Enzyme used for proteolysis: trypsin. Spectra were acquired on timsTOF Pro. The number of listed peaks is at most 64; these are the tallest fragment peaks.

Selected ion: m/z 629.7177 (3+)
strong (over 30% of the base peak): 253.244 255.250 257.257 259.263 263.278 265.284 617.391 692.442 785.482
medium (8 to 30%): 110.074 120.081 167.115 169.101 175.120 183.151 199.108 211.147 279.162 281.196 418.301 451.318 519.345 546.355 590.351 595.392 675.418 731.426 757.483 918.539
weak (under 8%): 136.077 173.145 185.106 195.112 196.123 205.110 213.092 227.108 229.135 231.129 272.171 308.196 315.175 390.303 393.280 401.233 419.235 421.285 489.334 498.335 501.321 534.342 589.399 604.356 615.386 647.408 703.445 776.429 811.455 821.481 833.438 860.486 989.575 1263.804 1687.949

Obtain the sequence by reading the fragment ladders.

The precursor at m/z 629.7177, charge 3+, has a neutral mass of 1886.131 Da.

y ladder (C-terminus first), start = water + proton (19.018):
y1 175.120: +156.102 = R
y2 272.171: +97.051 = P
y4 498.335: +226.164 = possibly L/I + L/I
y5 595.392: +97.057 = P
y6 692.442: +97.050 = P
y7 821.481: +129.039 = E
y8 918.539: +97.058 = P
y9 989.575: +71.036 = A
From the last y ion to the whole peptide (MH+): 897.56 = residues not identified by this step

The b-ion series, read from the N-terminus, with a start of 1.007 (one proton):
b1 418.301: +417.294 = L/I with the terminal +304.21
b2 489.334: +71.033 = A
b3 546.355: +57.021 = G
b4 617.391: +71.036 = A
b6 785.482: +168.091 = possibly A + P (order not shown)

The complement of y 989.575 lies 113.09 from b 785.482: L/I

These steps get as far as [TMTpro]-LAGA[168.091]LAPEPP[226.164]PR, leaving the gaps open. Each L may be isoleucine.

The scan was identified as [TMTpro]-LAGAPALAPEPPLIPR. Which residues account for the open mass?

- PA: calculated 168.090, observed 168.091
- LI: calculated 226.168, observed 226.164
Its calculated mass is 1886.131 Da, and the precursor gives 1886.131.

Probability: 99%
Ion assignments: 175.120 y1, 272.171 y2, 308.196 int. PPL, 390.303 a1, 418.301 b1, 489.334 b2, 498.335 y4, 546.355 b3, 589.399 a4, 595.392 y5, 617.391 b4, 675.418 y6-NH3, 692.442 y6, 757.483 a6, 785.482 b6, 821.481 y7, 918.539 y8, 989.575 y9